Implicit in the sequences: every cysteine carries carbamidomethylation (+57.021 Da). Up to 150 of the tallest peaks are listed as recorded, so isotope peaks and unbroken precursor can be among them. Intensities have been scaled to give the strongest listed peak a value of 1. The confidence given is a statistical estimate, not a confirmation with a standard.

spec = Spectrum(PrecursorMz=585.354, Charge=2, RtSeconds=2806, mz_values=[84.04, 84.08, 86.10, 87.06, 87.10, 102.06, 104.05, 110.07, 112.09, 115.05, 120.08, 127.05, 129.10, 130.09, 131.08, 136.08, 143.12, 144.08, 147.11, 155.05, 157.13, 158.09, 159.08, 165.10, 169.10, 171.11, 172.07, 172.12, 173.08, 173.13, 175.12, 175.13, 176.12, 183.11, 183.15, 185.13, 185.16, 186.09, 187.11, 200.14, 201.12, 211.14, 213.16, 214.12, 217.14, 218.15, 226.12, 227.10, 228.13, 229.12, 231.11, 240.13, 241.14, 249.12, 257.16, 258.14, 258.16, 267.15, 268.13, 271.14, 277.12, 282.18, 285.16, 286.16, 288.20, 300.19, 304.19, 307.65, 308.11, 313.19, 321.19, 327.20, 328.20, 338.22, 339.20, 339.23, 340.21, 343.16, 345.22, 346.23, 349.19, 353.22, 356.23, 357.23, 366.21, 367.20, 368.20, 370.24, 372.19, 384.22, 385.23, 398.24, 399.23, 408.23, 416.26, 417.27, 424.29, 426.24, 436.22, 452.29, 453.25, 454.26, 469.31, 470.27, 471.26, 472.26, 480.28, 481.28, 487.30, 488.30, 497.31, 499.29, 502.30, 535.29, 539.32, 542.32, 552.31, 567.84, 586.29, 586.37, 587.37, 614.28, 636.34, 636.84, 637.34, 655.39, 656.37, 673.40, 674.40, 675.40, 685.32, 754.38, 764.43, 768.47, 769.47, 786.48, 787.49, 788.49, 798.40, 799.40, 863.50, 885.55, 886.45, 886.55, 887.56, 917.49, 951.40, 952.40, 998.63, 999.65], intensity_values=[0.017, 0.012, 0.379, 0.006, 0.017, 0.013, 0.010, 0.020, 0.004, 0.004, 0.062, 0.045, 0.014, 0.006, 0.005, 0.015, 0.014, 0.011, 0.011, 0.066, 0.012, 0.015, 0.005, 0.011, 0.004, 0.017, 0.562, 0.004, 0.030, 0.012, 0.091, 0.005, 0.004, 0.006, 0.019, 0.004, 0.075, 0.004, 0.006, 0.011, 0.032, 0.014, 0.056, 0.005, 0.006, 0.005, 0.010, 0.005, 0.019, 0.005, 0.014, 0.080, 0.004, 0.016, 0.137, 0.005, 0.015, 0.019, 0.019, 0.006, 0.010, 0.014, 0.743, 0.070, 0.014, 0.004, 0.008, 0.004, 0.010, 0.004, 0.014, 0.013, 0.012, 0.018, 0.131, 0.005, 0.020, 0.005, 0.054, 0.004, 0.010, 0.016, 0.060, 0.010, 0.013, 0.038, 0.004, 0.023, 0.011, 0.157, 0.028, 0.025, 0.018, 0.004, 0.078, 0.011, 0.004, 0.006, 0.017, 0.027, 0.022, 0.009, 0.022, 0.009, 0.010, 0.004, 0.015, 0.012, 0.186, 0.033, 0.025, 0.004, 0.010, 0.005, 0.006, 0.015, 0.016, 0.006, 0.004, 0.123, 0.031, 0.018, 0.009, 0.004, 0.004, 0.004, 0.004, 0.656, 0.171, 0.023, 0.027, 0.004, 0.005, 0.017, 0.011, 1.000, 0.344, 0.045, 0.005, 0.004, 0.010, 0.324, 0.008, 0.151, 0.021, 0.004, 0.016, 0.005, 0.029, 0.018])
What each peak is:
86.10  imm L/I
87.06  imm N
87.10  imm L/I iso1
112.09  imm R-NH3
143.12  internal VA-CO
144.08  a2
155.05  b2-NH3
158.09  y1-NH3
169.10  internal SV-H2O
171.11  internal VA
172.07  b2
172.12  internal VA iso1
173.08  b2 iso1
173.13  internal IS-CO
175.12  y1
176.12  y1 iso1
183.11  internal IS-H2O
185.16  internal LV-CO
187.11  internal SV
200.14  internal NL-CO
201.12  internal IS
213.16  internal LV
228.13  internal NL
240.13  internal SVA-H2O
241.14  internal SVA-H2O iso1
257.16  a3
258.14  internal SVA
258.16  a3 iso1
267.15  b3-H2O
268.13  b3-NH3
282.18  internal VIS-H2O
285.16  b3
286.16  b3 iso1
288.20  y2
300.19  internal VIS
313.19  internal AAGI
327.20  internal NLV
328.20  y3-NH3
345.22  y3
346.23  y3 iso1
356.23  a4
357.23  a4 iso1
366.21  b4-H2O
367.20  b4-NH3
368.20  b4-NH3 iso1
384.22  b4
385.23  b4 iso1
399.23  y4-NH3
416.26  y4
417.27  y4 iso1
469.31  a5
470.27  y5-NH3
480.28  b5-NH3
487.30  y5
488.30  y5 iso1
497.31  b5
655.39  y7-H2O
656.37  y7-NH3
673.40  y7
674.40  y7 iso1
675.40  y7 iso2
768.47  y8-H2O
786.48  y8
787.49  y8 iso1
788.49  y8 iso2
885.55  y9
886.55  y9 iso1
887.56  y9 iso2
998.63  y10
999.65  y10 iso1
Sequence: GNLVISVAAGIR, 99%
Elemental formula: C51H92N16O15
Explained intensity: 84%
Bonds covered: 9 of 11
Source protein: Pyrroline-5-carboxylate reductase (proC, Q0K740)
Residues: 94-105
Taxon: Cupriavidus necator
Order taken from the database: G1-N2, S6-V7

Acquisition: The sample originates from Cupriavidus necator H16. Proteolytic enzyme: trypsin. Data were collected with HCD fragmentation on Q Exactive HF.